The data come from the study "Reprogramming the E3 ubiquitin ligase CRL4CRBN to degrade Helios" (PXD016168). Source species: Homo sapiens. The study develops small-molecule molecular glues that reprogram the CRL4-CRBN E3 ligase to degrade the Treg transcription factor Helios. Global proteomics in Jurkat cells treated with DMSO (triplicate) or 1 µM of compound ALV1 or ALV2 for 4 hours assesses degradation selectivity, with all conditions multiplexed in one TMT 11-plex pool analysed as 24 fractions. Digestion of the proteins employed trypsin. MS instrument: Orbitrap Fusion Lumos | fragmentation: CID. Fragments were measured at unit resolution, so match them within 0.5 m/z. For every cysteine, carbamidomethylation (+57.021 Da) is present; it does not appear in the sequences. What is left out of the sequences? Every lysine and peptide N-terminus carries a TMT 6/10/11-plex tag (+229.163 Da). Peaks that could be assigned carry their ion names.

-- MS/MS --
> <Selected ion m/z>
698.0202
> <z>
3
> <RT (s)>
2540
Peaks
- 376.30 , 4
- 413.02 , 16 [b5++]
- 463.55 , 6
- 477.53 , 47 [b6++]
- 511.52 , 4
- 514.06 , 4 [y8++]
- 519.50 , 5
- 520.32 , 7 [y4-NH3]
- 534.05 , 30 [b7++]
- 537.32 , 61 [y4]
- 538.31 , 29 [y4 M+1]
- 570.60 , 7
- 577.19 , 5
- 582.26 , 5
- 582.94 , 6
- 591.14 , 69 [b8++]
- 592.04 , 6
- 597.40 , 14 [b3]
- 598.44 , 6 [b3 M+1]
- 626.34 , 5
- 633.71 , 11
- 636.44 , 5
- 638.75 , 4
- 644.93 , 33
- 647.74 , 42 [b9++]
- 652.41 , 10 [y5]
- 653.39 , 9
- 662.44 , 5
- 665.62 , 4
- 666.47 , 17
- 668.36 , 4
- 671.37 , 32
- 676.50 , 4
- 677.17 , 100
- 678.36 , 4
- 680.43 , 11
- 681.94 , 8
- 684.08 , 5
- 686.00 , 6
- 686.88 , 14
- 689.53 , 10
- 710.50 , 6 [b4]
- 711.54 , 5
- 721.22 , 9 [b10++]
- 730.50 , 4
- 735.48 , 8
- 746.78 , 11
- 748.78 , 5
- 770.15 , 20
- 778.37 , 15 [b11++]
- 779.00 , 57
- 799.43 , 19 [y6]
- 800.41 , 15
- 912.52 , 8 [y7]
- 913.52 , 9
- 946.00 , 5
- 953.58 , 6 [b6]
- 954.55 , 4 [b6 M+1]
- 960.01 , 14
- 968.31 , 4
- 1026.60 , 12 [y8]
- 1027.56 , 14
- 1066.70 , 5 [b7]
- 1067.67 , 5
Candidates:
#1 ETHLNELNIM[Oxidation]DPQHR (prob. 99%)
Modifications: oxidation on M10; Chemical formula: C85[13C]4H143N26[15N]O29S; Intensity explained: 45%; Backbone bonds with an ion: 9 of 14; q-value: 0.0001; Protein: SAM and SH3 domain-containing protein 3 (SASH3, O75995); Stretches of unproven order: E1-H3, P12-R15